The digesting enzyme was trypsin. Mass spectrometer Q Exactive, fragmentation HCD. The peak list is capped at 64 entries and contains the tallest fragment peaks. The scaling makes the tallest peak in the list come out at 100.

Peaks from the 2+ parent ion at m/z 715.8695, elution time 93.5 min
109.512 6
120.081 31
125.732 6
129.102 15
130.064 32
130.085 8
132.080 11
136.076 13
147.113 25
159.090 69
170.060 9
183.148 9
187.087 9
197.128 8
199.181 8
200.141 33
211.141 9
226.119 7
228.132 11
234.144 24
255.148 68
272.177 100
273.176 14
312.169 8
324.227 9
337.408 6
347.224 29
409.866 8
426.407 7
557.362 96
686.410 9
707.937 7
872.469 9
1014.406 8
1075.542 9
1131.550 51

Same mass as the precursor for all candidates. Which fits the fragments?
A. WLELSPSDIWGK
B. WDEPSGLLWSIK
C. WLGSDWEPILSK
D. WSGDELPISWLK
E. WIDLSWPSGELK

Choice C (WLGSDWEPILSK).

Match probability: 0.99
Ion assignments: 272.177 (a2) | 557.362 (y5) | 159.090 (imm W) | 1131.550 (y10) | 347.224 (y3) | 147.113 (y1) | 234.144 (y2) | 129.102 (y1-H2O) | 324.227 (internal PIL) | 686.410 (y6) | 211.141 (internal PI) | 183.148 (internal PI-CO) | 130.085 (y1-NH3)